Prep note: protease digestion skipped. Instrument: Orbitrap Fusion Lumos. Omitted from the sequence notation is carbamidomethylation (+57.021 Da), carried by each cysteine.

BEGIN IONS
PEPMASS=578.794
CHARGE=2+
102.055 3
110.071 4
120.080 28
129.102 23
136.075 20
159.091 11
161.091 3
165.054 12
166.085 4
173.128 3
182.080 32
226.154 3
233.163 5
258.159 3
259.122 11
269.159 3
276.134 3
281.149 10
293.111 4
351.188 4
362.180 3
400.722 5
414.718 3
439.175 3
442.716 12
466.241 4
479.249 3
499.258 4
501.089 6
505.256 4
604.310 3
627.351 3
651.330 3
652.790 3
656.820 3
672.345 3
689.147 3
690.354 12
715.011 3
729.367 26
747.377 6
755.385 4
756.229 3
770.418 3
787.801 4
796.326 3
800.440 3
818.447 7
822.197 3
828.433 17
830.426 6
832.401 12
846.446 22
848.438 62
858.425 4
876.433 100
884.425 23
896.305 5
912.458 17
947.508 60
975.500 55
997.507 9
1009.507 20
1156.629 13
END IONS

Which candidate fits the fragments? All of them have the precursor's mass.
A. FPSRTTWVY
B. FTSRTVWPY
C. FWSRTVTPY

The peptide is FPSRTTWVY (A). The b and y ions that match come to 8 for A, 4 for B and 5 for C.

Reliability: 99%
Peaks accounted for: {"y1": 182.080, "y2": 281.149, "y7": 912.458, "y8": 1009.507, "y8^2+": 505.256, "b6": 690.354, "b7": 876.433, "b8": 975.500, "b6-H2O": 672.345, "b7-H2O": 858.425, "b8-H2O^2+": 479.249, "a7": 848.438, "a8": 947.508, "internal-PSRTTW": 729.367, "F immonium": 120.080, "Y immonium": 136.075, "W immonium": 159.091}